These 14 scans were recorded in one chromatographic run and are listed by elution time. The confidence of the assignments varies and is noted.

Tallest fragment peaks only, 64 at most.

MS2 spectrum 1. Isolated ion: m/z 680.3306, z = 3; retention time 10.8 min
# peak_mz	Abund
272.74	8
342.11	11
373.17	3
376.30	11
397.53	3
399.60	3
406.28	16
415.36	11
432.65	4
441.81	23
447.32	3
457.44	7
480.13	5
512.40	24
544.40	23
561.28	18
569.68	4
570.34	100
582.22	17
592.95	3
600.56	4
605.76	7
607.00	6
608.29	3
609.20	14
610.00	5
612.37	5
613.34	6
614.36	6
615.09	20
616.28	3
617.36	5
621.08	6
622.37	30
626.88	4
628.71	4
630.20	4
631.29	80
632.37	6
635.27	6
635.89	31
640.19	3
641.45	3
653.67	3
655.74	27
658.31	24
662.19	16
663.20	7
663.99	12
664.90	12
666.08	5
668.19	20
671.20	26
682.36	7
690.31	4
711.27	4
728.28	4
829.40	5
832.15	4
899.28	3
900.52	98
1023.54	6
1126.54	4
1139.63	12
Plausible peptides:
- [+229.1629]-VNNGNTAPEDSS[+79.9663]PAK[+229.1629] | 65%
- [+229.1629]-VNNGNTAPEDS[+79.9663]SPAK[+229.1629] | 35%
Ions assigned, taking the likeliest candidate:
376.30,y1
415.36,a2 or b6++
441.81,b7-H2O++
447.32,y2
544.40,y3
561.28,y8-H2O++
570.34,y8++
605.76,y9++
613.34,y4-H3PO4
614.36,b4
664.90,b11++
728.28,b5
829.40,b6
900.52,b7
1126.54,b9
1139.63,y8

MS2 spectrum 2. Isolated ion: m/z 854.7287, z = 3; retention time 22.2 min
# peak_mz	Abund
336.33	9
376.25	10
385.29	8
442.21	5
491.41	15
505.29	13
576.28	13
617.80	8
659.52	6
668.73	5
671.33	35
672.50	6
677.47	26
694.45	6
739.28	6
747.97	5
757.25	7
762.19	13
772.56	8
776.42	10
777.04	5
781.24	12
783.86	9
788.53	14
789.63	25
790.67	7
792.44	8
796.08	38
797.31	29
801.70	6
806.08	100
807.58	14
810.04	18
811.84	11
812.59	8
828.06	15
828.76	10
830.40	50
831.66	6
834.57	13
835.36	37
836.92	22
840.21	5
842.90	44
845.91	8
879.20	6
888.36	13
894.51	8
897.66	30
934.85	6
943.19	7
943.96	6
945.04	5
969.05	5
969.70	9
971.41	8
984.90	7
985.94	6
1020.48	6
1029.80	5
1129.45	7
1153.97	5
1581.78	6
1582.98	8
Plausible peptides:
- [+229.1629]-TTRT[+79.9663]PDTSTYC[+57.0215]YETAEK[+229.1629] | 85%
- [+229.1629]-TT[+79.9663]RTPDTSTYC[+57.0215]YETAEK[+229.1629] | 5%
- [+229.1629]-T[+79.9663]TRTPDTSTYC[+57.0215]YETAEK[+229.1629] | 5%
Formula: C100[13C]8H171N24[15N]2O41PS; Order taken from the database: T1-T4, P5-D6, T7-Y10
Ions assigned, taking the likeliest candidate:
336.33,b4-H3PO4++
376.25,y1
442.21,b6-H3PO4++
491.41,b6++
505.29,y2
576.28,y3
668.73,b10-H3PO4++
671.33,b4-H3PO4
672.50,b4-H3PO4 isotope
677.47,y4
788.53,b11-H2O++ or y5-H2O
806.08,y5
888.36,y13-H2O++
894.51,b13-H3PO4++
897.66,y13++
969.70,y6
984.90,b14-H2O++
1020.48,b15-H2O++
1129.45,y7
1581.78,y11

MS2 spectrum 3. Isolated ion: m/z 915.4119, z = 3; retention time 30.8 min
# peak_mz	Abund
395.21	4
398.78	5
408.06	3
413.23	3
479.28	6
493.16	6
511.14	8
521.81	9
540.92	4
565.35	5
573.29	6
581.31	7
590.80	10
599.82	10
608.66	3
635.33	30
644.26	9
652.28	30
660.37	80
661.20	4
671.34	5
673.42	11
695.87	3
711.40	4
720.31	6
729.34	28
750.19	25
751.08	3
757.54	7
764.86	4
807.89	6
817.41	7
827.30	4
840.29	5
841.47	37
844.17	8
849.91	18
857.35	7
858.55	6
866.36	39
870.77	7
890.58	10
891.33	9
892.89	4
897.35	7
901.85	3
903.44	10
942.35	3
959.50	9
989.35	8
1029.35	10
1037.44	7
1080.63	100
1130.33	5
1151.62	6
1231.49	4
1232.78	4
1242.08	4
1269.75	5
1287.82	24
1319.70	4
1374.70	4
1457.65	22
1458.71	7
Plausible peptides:
- [+229.1629]-HTGMASIDSSAPETTSDSS[+79.9663]PTLSR | 70%
- [+229.1629]-HTGMASIDSSAPETTSDS[+79.9663]SPTLSR | 25%
Ions assigned, taking the likeliest candidate:
521.81,b8++
565.35,b9++
573.29,y5
599.82,b10-H2O++
644.26,b11++
729.34,y13++ or y7-H3PO4
757.54,b13++
764.86,y14++
807.89,b14++
827.30,y7
901.85,b16++
942.35,y8
959.50,b17++
1029.35,y9
1037.44,b19-H3PO4++
1231.49,y11
1242.08,b22++
1287.82,b11
1457.65,y13
1458.71,y13 isotope

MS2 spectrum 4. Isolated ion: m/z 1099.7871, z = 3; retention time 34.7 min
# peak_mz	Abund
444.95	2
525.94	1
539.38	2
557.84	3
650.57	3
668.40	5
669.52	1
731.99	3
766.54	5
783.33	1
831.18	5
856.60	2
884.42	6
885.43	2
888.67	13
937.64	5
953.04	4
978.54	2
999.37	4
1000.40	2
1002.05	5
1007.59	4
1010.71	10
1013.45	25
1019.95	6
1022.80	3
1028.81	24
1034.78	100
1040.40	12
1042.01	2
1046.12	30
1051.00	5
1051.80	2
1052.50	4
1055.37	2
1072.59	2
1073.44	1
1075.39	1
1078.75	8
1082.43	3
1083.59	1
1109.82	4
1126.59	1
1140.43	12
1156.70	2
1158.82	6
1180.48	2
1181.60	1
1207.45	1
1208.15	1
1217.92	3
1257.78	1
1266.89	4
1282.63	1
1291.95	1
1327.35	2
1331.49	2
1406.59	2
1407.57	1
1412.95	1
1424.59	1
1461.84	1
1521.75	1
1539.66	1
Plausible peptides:
- [+229.1629]-GLM[+15.9949]AGGRPEGQYS[+79.9663]EDEDT[+79.9663]DTDEYK[+229.1629] | 95%
Formula: C125[13C]8H205N31[15N]2O58P2S; Order taken from the database: G1-R7, P8-E9, G10-Y12, S13-D15, D17-T18, T20-D21, E22-K24
Ions assigned:
444.95,b7++
557.84,b9++
668.40,y3
669.52,y3 isotope
731.99,b12++
766.54,b13-H3PO4++
831.18,b14-H3PO4++
884.42,y5
885.43,y5 isotope
888.67,b15-H3PO4++ or b7
937.64,b15++
953.04,b16-H3PO4++
999.37,y6
1000.40,y6 isotope
1002.05,b16++
1010.71,b17-H3PO4++
1082.43,y7-H3PO4
1083.59,y7-H3PO4 isotope
1158.82,b19-H3PO4++
1266.89,b21-H3PO4++
1406.59,y9-H2O
1407.57,y9-H2O isotope

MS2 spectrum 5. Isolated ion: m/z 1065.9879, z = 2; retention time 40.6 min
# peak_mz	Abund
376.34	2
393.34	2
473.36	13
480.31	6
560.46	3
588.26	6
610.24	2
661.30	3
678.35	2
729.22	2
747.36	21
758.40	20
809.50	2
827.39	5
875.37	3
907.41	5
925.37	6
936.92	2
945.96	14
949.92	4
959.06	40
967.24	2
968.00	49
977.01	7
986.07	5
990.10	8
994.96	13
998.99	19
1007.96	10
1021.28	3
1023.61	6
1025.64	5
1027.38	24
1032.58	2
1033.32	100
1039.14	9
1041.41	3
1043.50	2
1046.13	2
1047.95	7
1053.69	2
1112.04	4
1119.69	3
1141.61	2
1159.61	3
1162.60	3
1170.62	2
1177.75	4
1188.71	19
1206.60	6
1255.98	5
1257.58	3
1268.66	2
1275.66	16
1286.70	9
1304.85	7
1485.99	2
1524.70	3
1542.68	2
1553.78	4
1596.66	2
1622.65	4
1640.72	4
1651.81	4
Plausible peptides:
- [+229.1629]-YSPTS[+79.9663]PTYS[+79.9663]PTSPK[+229.1629] | 99%
Formula: C84[13C]8H143N17[15N]2O34P2; Order taken from the database: P3-S5, P6-T7, P10-T11
Ions assigned:
376.34,y1
393.34,b1
473.36,y2
480.31,b2
560.46,y3
747.36,b5-H3PO4
758.40,y5
907.41,y6-H2O
1043.50,b7
1188.71,y9-H3PO4
1206.60,b8
1268.66,y9-H2O
1275.66,b9-H3PO4
1286.70,y9
1553.78,y12-H3PO4
1651.81,y12

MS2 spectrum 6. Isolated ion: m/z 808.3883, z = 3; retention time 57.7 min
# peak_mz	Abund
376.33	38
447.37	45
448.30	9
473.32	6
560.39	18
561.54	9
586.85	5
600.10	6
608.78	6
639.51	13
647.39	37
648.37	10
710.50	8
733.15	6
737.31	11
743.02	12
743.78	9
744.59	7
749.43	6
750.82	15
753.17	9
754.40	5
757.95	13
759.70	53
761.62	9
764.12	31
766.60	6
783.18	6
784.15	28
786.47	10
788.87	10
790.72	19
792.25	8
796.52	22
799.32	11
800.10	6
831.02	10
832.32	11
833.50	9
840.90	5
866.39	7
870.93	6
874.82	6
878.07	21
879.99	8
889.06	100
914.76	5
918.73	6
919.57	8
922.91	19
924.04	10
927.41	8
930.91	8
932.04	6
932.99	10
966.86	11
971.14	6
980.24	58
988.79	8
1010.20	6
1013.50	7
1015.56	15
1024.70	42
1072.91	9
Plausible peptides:
- [+229.1629]-SS[+79.9663]ELDASDSSSSSNLSLAK[+229.1629] | 30%
- [+229.1629]-SSELDASDSSSSS[+79.9663]NLSLAK[+229.1629] | 15%
- [+229.1629]-S[+79.9663]SELDASDSSSSSNLSLAK[+229.1629] | 15%
- [+229.1629]-SSELDASDSSSS[+79.9663]SNLSLAK[+229.1629] | 10%
- other | 30%
Ions assigned, taking the likeliest candidate:
376.33,y1
447.37,y2
448.30,y2 isotope
560.39,y3
561.54,y3 isotope
639.51,b11-H3PO4++
647.39,y4
648.37,y4 isotope
792.25,y14++
832.32,b14++
879.99,b15-H2O++
889.06,b15++
980.24,b17-H2O++
1015.56,b18-H2O++
1024.70,b18++

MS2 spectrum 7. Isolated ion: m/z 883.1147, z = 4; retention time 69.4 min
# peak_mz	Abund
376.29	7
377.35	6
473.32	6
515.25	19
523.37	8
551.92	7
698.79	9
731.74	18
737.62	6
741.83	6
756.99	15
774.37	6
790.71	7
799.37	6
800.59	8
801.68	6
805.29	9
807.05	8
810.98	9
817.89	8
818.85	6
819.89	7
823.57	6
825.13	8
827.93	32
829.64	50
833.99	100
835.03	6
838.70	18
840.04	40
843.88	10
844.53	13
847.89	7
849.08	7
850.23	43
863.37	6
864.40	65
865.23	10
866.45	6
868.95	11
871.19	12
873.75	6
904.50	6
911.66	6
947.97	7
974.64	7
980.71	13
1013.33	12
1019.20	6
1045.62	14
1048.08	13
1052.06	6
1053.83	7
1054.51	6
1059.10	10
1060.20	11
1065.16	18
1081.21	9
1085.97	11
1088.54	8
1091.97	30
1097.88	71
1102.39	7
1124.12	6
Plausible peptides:
- [+229.1629]-FPSGNQGGAGPS[+79.9663]QGSGGGTGGSVYTEDNDDDLYG | 35%
- [+229.1629]-FPSGNQGGAGPSQGS[+79.9663]GGGTGGSVYTEDNDDDLYG | 15%
- other | 50%
Ions assigned, taking the likeliest candidate:
523.37,b9++
827.93,b17-H3PO4++
974.64,b8
1013.33,b21++
1045.62,b9

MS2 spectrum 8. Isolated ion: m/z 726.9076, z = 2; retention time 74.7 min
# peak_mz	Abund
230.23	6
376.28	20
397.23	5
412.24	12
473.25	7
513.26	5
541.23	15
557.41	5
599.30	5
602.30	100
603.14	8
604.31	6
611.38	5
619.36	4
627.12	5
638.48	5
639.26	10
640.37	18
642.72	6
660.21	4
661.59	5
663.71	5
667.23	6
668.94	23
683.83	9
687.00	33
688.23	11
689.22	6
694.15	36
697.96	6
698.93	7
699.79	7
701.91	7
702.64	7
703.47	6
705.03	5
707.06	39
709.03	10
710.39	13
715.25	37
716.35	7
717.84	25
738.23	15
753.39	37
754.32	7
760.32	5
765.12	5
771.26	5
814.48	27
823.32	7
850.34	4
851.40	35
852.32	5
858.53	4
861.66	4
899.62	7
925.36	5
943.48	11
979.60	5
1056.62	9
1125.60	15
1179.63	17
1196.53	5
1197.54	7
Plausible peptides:
- [+229.1629]-S[+79.9663]LEVIPEK[+229.1629] | 99%
Formula: C57[13C]8H112N11[15N]2O21P; Order taken from the database: P6-E7
Ions assigned:
376.28,y1
397.23,b1
412.24,b2-H3PO4
541.23,b3-H3PO4
602.30,y3
603.14,y3 isotope
611.38,a3
639.26,b3
640.37,b4-H3PO4
710.39,a4
715.25,y4
716.35,y4 isotope
717.84,p-H2O++
738.23,b4
753.39,b5-H3PO4
754.32,b5-H3PO4 isotope
814.48,y5
850.34,b6-H3PO4
851.40,b5
852.32,b5 isotope
943.48,y6
979.60,b7-H3PO4
1056.62,y7

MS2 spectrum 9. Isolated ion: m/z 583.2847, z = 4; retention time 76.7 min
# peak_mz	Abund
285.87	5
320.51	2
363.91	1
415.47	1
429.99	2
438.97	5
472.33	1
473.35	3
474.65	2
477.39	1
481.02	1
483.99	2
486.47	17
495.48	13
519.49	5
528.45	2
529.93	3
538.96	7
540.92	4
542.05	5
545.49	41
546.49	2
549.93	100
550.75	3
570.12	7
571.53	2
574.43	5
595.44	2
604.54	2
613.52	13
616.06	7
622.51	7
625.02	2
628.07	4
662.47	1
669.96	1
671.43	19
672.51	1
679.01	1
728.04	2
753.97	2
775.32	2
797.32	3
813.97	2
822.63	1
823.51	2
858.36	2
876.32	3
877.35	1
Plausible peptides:
- [+229.1629]-MEIGDTLSTAEESS[+79.9663]PPK[+229.1629] | 95%
- [+229.1629]-MEIGDTLSTAEES[+79.9663]SPPK[+229.1629] | 5%
Formula: C90[13C]8H163N20[15N]2O38PS; Order taken from the database: M1-T6, S8-E12, S14-P15, P16-K17
Ions assigned, taking the likeliest candidate:
473.35,y2
495.48,b7++
528.45,y8-H3PO4++
622.51,y10-H3PO4++
671.43,y10++
728.04,y11++
753.97,b12++
797.32,b13++
876.32,b6
877.35,b6 isotope

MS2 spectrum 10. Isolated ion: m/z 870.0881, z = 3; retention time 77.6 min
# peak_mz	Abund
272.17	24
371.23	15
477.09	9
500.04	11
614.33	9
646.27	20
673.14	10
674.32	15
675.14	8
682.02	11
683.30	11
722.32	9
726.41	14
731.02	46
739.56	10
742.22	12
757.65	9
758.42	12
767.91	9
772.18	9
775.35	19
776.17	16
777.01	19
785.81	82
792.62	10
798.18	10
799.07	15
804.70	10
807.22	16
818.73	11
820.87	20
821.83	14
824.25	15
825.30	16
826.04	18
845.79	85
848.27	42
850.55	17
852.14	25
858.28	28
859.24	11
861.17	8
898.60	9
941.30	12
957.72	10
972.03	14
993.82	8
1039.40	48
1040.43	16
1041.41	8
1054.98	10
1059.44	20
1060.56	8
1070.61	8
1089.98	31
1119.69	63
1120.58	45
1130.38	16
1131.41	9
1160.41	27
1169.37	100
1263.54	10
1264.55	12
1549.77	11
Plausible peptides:
- [+229.1629]-MTAIS[+79.9663]PEPQTLASTEQNEVPR | 98%
Formula: C104[13C]4H180N28[15N]O41PS; Order taken from the database: M1-I4, P6-E7, P8-Q9, T14-E15, P20-R21
Ions assigned:
272.17,y2
371.23,y3
614.33,y5
646.27,b4
673.14,y12++
674.32,b10-H2O++
683.30,b10++
726.41,b12-H3PO4++
731.02,b11-H2O++
742.22,y6
775.35,b12++
785.81,y14++
818.73,b13++
820.87,b14-H3PO4++
898.60,y16++
1039.40,b7
1040.43,b7 isotope
1054.98,b17++
1059.44,y9
1060.56,y9 isotope
1070.61,b18-H3PO4++
1119.69,b18++
1130.38,y10
1131.41,y10 isotope
1169.37,b19++
1264.55,b9
1549.77,b12

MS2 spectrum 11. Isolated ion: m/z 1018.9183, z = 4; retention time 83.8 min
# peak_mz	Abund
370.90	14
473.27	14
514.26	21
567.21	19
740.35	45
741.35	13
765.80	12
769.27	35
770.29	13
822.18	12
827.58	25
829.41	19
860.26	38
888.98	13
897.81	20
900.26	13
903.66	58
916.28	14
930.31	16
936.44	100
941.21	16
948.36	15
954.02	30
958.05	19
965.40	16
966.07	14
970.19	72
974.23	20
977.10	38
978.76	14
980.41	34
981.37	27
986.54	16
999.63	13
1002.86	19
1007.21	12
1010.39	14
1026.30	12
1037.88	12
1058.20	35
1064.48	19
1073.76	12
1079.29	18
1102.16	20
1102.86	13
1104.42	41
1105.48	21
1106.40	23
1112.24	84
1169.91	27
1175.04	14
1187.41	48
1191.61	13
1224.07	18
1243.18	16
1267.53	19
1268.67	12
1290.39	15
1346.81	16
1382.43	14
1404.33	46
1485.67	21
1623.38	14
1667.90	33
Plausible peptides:
- [+229.1629]-FHPEPYGLEDDQRS[+79.9663]M[+15.9949]GYDDLDYGMM[+15.9949]SDYGTAR | 55%
- [+229.1629]-FHPEPYGLEDDQRS[+79.9663]M[+15.9949]GYDDLDYGM[+15.9949]MSDYGTAR | 25%
- other | 20%
Ions assigned, taking the likeliest candidate:
370.90,b4++
514.26,b2
567.21,y5
740.35,b4
741.35,b4 isotope
769.27,y7
770.29,y7 isotope
829.41,b12++
860.26,b19+++
897.81,b20+++
903.66,b21-H3PO4+++
916.28,y8
977.10,b23-H3PO4+++
1037.88,y18-H2O++
1064.48,b15++
1104.42,y10
1105.48,y10 isotope
1187.41,y30+++
1267.53,y11
1268.67,y11 isotope
1382.43,y12

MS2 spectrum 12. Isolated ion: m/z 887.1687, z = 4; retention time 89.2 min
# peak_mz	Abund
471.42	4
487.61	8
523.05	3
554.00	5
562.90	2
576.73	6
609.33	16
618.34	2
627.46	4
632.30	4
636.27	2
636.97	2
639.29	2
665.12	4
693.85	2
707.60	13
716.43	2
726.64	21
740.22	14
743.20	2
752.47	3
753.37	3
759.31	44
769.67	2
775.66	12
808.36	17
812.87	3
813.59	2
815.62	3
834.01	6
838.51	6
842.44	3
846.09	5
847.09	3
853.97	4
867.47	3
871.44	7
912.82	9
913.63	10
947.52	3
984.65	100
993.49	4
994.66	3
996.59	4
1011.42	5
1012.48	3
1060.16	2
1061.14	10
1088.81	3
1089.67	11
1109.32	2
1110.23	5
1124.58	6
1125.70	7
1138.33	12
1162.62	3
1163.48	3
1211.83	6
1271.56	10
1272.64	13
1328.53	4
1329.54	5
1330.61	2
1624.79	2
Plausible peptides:
- [+229.1629]-QLPALDGSLM[+15.9949]GPES[+79.9663]PPAQEEEAPVS[+79.9663]PHK[+229.1629] | 99%
Formula: C142[13C]8H241N35[15N]2O55P2S; Order taken from the database: Q1-L2, P3-A4, G7-S8, P15-Q18, E19-A22, P23-K28
Ions assigned:
471.42,b2
487.61,y6++
609.33,y14+++
639.29,b4
716.43,y10++
726.64,y18-H3PO4+++
740.22,y17+++
752.47,b5
759.31,y18+++
775.66,y19-H3PO4+++
808.36,y19+++
815.62,y13-H3PO4++
867.47,b6
912.82,y14++
947.52,y15-H3PO4++
984.65,b17-H2O++
996.59,y15++
1011.42,b8
1012.48,b8 isotope
1061.14,y16++
1124.58,b9
1138.33,y18++ or b20-H3PO4++
1162.62,y19-H3PO4++
1271.56,b10
1328.53,b11

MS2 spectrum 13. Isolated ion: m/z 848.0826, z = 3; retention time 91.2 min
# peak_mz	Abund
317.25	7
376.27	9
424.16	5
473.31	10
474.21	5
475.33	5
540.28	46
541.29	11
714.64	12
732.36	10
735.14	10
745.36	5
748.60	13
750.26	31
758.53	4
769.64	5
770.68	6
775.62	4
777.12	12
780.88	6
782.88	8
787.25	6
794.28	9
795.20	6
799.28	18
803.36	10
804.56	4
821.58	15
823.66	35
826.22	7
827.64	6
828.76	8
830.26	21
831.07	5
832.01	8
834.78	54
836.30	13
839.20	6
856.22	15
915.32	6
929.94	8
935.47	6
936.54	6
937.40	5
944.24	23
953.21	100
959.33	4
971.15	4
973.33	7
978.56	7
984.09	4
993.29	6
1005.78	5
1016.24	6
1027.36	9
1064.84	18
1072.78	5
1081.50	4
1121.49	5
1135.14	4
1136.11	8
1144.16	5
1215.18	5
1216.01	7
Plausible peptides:
- [+229.1629]-SPGS[+79.9663]PPGPELPIETALDDRER | 80%
- [+229.1629]-S[+79.9663]PGSPPGPELPIETALDDRER | 5%
Ions assigned, taking the likeliest candidate:
317.25,b1
540.28,b4-H3PO4
541.29,b4-H3PO4 isotope
714.64,y12++
735.14,b5
803.36,y6
804.56,y6 isotope
821.58,b15-H3PO4++
827.64,y14++
834.78,b14++
856.22,y15++
935.47,b17-H3PO4++
944.24,y17-H2O++
953.21,y17++
1016.24,y19-H3PO4++
1064.84,y19++ or y20-H3PO4++

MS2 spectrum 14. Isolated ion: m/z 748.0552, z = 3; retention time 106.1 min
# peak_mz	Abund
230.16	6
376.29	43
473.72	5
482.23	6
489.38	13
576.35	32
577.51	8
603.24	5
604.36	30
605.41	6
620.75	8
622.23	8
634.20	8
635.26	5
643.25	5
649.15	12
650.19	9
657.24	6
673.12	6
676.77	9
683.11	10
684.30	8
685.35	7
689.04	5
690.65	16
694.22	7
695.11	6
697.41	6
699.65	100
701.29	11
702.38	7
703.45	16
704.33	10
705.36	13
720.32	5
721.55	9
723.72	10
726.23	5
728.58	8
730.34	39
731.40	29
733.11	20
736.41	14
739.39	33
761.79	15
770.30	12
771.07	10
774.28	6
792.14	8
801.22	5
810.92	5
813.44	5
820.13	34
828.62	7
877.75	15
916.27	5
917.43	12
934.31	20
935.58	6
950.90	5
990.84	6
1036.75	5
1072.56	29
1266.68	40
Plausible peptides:
- [+229.1629]-LELVES[+79.9663]LDSDEVDLK[+229.1629] | 65%
- [+229.1629]-LELVESLDS[+79.9663]DEVDLK[+229.1629] | 30%
Ions assigned, taking the likeliest candidate:
376.29,y1
489.38,y2
604.36,y3
605.41,y3 isotope
703.45,y4
721.55,b11-H3PO4++
770.30,b11++
810.92,b12-H2O++
813.44,b5
820.13,b12++
828.62,b13-H3PO4++
877.75,b13++
934.31,b14++

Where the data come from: Species: Homo sapiens. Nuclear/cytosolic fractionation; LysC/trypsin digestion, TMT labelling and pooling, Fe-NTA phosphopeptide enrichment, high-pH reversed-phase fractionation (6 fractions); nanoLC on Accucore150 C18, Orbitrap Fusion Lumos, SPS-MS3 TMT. Sample conditions: strain: HEK293T; material: cells; extract: phosphopeptide enrichment (Fe-NTA); fraction: 4. For digestion, trypsin was used. Acquisition details: instrument Orbitrap Fusion Lumos, fragmentation CID. Fragment masses are of low resolution, good to about 0.5 m/z.